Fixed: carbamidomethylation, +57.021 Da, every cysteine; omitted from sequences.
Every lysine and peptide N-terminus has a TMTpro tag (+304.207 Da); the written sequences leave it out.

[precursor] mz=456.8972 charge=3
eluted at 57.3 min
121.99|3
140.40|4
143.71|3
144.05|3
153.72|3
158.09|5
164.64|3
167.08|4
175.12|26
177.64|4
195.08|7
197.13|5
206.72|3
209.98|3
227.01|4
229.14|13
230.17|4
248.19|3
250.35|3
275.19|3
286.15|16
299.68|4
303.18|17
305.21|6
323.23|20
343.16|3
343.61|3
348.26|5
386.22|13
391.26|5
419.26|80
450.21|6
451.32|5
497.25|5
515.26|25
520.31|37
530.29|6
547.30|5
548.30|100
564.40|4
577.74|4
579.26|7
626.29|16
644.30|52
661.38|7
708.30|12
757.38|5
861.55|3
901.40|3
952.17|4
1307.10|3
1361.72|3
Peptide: NELEEM[+15.9949]QR
Probability: 99%
Competing matches: none in contention
Molecular formula: C49[13C]7H94N14[15N]2O21S | Monoisotopic mass: 1367.6676 Da | Mass error: +1.6 ppm | Matched intensity: 71% | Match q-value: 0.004 | Protein match: Synaptosomal-associated protein 25 (Snap25, P60881) | Order not shown by the fragments: none
Peak labels:
548.30	b2
419.26	b1
644.30	y5-CH4SO
520.31	a2
175.12	y1
515.26	y4-CH4SO
303.18	y2
286.15	y2-NH3
386.22	y3-CH4SO
708.30	y5
661.38	b3
579.26	y4
450.21	y3
305.21	tag ion
530.29	b2-H2O
391.26	a1
158.09	y1-NH3

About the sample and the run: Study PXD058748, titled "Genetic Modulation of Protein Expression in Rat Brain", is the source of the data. Species sampled: Rattus norvegicus. Experimental condition: material: whole brain. Enzyme used for proteolysis: trypsin. Instrument and fragmentation method: Orbitrap Fusion, HCD.